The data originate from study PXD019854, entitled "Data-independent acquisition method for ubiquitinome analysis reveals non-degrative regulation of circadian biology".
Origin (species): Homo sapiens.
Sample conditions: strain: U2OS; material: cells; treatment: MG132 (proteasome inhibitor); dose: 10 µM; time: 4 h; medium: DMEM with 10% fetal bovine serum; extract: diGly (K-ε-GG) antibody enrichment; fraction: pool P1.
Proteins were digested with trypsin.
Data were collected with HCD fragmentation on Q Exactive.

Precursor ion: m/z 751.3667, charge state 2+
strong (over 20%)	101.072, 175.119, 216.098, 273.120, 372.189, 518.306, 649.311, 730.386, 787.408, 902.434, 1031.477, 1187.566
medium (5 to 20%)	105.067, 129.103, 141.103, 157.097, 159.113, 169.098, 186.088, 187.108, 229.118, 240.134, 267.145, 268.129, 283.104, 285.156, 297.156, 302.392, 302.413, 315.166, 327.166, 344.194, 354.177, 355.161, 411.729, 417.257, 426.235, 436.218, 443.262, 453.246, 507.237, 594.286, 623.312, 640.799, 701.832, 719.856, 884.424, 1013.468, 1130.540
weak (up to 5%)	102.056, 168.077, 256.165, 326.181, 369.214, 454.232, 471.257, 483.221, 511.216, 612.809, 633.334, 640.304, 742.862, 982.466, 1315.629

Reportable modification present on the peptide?
Yes. Mods: a diglycine remnant of ubiquitin on K12.

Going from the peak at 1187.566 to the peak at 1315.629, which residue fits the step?
The separation is 128.063, consistent with glutamine (Q) at residue mass 128.059.

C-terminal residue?
Arginine (R).

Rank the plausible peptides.
1) VSQGVEDGPDTK(gg)R (prob. 0.99)

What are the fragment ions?
101.072 imm. Q | 102.056 imm. E | 129.103 GV-CO internal | 157.097 GV internal | 159.113 a2 | 169.098 b2-H2O | 175.119 y1 | 186.088 QG internal | 187.108 b2 | 216.098 SQ internal | 229.118 VE internal | 273.120 SQG internal | 285.156 QGV internal | 297.156 b3-H2O | 315.166 b3 | 344.194 a4 | 354.177 b4-H2O | 355.161 b4-NH3 | 372.189 b4 | 417.257 y2 | 443.262 a5 | 453.246 b5-H2O | 454.232 b5-NH3 | 471.257 b5 | 507.237 y8-H2O 2+ | 518.306 y3 | 594.286 y10 2+ | 633.334 y4 | 649.311 y11-H2O 2+ | 701.832 y12 2+ | 730.386 y5 | 787.408 y6 | 884.424 y7-H2O | 902.434 y7 | 1013.468 y8-H2O | 1031.477 y8 | 1130.540 y9 | 1187.566 y10 | 1315.629 y11

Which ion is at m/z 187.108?
Identity of m/z 187.108: b2 - the first 2 residues (VS), charge 1+.

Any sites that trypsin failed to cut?
No missed cleavages.